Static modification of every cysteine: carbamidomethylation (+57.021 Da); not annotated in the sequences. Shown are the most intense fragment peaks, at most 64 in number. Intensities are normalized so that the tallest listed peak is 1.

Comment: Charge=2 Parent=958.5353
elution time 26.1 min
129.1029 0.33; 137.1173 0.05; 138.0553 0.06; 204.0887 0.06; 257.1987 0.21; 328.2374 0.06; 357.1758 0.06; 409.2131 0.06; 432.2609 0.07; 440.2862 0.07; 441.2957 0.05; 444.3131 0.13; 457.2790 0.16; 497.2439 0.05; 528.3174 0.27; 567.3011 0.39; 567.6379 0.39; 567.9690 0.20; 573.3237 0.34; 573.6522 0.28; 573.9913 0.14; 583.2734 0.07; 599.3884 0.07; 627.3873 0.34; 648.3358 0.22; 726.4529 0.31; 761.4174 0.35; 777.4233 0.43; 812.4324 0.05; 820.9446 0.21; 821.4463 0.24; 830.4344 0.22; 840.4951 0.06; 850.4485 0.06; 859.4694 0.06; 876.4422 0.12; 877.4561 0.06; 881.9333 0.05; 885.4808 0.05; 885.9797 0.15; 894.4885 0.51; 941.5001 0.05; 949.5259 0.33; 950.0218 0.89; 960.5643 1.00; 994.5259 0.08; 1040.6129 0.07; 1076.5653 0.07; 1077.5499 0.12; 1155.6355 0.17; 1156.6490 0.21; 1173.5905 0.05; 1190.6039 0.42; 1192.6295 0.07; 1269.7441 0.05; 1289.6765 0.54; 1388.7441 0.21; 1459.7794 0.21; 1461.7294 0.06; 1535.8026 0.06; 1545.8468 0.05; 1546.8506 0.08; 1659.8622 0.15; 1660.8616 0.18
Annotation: 129.1029 -> y1-H2O, 257.1987 -> b2, 328.2374 -> b3, 432.2609 -> y3, 457.2790 -> b4, 528.3174 -> b5, 599.3884 -> a6, 627.3873 -> b6, 648.3358 -> y5, 726.4529 -> b7, 761.4174 -> y6, 812.4324 -> b15-NH3²⁺, 820.9446 -> b15²⁺, 821.4463 -> b15²⁺+i, 830.4344 -> y15²⁺, 840.4951 -> b8, 876.4422 -> y7, 885.4808 -> b16²⁺, 885.9797 -> y16-NH3²⁺, 894.4885 -> y16²⁺, 949.5259 -> precursor-H2O²⁺, 950.0218 -> precursor-NH3²⁺, 1040.6129 -> b10, 1076.5653 -> y9, 1155.6355 -> b11, 1156.6490 -> b11+i, 1173.5905 -> y10-NH3, 1190.6039 -> y10, 1289.6765 -> y11, 1388.7441 -> y12, 1459.7794 -> y13, 1659.8622 -> y15, 1660.8616 -> y15+i
Candidates:
1. KKAEAVVNTVDISEREK	confident, 99%
Elemental formula: C81H142N24O29; Theoretical neutral mass: 1915.0375 Da; Precursor error: +9.7 ppm; Share of listed intensity explained: 62%; Bond coverage: 14 of 16; Protein's organism: Homo sapiens; Precursor neutral mass: 1915.056 Da; Order taken from the database: T9-V10, S13-E14

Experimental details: Sample origin: Homo sapiens. Sample conditions: extract: whole proteome; method: triplex SILAC (light/medium/heavy), basic reversed-phase fractionation, Q Exactive; silac mix: light DMSO, medium lenalidomide 1 uM, heavy lenalidomide 10 uM; fraction: 15. Protease for the digest: trypsin. The technique used to fragment the peptides was HCD.